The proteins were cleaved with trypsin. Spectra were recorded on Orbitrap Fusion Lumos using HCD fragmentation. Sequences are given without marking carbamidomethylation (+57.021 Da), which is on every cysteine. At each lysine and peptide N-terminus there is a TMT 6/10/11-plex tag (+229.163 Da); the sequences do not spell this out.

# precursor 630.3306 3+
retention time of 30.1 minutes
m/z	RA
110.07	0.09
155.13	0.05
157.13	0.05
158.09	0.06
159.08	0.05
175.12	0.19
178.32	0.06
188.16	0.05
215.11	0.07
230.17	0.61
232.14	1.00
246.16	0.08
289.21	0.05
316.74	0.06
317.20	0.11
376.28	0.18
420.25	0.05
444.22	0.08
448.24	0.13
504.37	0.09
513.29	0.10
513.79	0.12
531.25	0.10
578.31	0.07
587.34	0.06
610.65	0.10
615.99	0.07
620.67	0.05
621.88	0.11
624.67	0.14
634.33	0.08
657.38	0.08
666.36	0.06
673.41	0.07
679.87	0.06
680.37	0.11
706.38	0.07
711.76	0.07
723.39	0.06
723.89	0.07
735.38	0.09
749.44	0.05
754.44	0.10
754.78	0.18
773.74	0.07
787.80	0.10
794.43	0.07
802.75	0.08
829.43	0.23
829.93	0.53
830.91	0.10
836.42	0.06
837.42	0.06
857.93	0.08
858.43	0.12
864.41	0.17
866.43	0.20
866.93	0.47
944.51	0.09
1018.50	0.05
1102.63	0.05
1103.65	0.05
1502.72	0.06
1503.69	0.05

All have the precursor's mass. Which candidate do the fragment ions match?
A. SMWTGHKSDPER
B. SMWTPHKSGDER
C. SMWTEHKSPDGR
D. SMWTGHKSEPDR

The peptide is SMWTEHKSPDGR (C).

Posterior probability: 99%
Annotation: 175.12 y1, 232.14 y2, 444.22 y4, 531.25 y5, 513.29 y7++, 317.20 b1, 448.24 b2, 634.33 b3, 735.38 b4, 864.41 b5, 679.87 b7++, 723.39 b8++, 829.43 b10++, 857.93 b11++, 158.09 y1-NH3, 215.11 y2-NH3, 289.21 a1, 420.25 a2, 836.42 a5, 657.38 KSPD internal, 110.07 Imm-H, 230.17 tag ion, 513.79 y7++ 13C, 723.89 b8++ 13C, 837.42 a5 13C, 858.43 b11++ 13C